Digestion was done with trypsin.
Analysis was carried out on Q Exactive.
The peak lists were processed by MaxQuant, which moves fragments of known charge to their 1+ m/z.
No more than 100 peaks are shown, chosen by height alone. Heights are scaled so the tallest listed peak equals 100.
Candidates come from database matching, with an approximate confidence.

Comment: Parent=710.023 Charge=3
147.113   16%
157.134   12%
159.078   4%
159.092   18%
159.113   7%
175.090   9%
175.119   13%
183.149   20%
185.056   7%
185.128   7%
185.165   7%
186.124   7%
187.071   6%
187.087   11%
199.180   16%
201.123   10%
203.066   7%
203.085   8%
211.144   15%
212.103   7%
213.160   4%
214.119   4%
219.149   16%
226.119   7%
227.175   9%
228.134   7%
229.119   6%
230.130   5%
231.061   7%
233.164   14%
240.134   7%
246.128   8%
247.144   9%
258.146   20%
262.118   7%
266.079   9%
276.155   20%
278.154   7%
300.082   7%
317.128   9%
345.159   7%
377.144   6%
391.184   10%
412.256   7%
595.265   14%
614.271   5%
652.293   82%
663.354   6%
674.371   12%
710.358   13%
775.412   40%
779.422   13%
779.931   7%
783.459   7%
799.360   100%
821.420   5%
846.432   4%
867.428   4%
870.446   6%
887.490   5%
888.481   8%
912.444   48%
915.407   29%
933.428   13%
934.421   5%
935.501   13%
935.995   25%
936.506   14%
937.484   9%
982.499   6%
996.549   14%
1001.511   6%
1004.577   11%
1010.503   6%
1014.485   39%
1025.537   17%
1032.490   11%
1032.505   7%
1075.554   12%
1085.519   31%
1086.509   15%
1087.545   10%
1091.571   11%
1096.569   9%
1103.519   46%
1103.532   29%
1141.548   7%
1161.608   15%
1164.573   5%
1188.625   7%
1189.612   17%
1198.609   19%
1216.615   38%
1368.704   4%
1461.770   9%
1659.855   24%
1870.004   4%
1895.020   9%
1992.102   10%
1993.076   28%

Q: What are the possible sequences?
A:
1) EGAMSRPFGVALLFGGFDEK [99%]

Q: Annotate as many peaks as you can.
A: 147.113 y1, 276.155 y2, 391.184 y3, 595.265 y5, 652.293 y6, 799.360 y7, 912.444 y8, 1025.537 y9, 1096.569 y10, 187.071 b2, 933.428 b9, 1032.490 b10, 1103.532 b11, 1216.615 b12, 258.146 y2-H2O, 187.087 y3-H2O²⁺, 614.271 b6-H2O, 915.407 b9-H2O, 1014.485 b10-H2O, 1085.519 b11-H2O, 1086.509 b11-NH3, 1198.609 b12-H2O, 159.078 a2, 1188.625 a12, 157.134 int(AL-CO), 175.090 int(AM-CO), 185.128 int(AL), 199.180 int(LL-CO), 203.085 int(AM), 227.175 int(LL), 228.134 int(GVA), 262.118 int(FGG), 377.144 int(GGFD)

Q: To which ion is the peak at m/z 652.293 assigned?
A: The peak at m/z 652.293 is the ion y6, which here means the last 6 residues (GGFDEK), charge 1+.

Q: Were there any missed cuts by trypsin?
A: Missed sites: 0.